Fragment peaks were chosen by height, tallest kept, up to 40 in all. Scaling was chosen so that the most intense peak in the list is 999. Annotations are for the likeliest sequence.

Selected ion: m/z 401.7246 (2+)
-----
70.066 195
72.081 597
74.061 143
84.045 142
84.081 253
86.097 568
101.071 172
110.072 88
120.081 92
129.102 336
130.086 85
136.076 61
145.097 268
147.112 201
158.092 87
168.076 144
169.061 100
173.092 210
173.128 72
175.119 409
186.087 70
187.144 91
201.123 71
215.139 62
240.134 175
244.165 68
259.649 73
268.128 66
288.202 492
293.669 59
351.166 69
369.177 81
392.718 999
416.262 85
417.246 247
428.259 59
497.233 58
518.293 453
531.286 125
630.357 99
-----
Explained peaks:
m/z 175.119: y_1
m/z 288.202: y_2
m/z 417.246: y_3
m/z 518.293: y_4
m/z 259.649: y_4²⁺
m/z 186.087: b_2
m/z 168.076: b_2-H2O
m/z 169.061: b_2-NH3
m/z 268.128: b_3-NH3
m/z 369.177: b_4-NH3
m/z 497.233: b_5-H2O
m/z 101.071: a_1
m/z 158.092: a_2
m/z 392.718: p-H2O²⁺
m/z 173.128: internal VT-CO
m/z 201.123: internal VT
m/z 72.081: immonium V
m/z 74.061: immonium T
m/z 84.045: immonium E-H2O
m/z 86.097: immonium L/I
Likeliest peptide: QGVTELR 99%
Modified residues: none
Calculated mass: 801.4345 Da
Precursor mass error: +0.2 ppm
Share of listed intensity explained: 65%
Protein match: CRAL-TRIO domain-containing protein (100120907, A0A7M7GDK3)
Organism: Nasonia vitripennis
Observed mass: 801.435 Da

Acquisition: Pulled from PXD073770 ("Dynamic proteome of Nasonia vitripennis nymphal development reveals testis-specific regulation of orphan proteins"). The specimen is from Nasonia vitripennis. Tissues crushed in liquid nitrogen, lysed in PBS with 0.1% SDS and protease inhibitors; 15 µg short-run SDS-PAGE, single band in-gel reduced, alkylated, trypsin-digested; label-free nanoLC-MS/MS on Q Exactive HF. The sample was digested using trypsin. MS instrument: Q Exactive HF.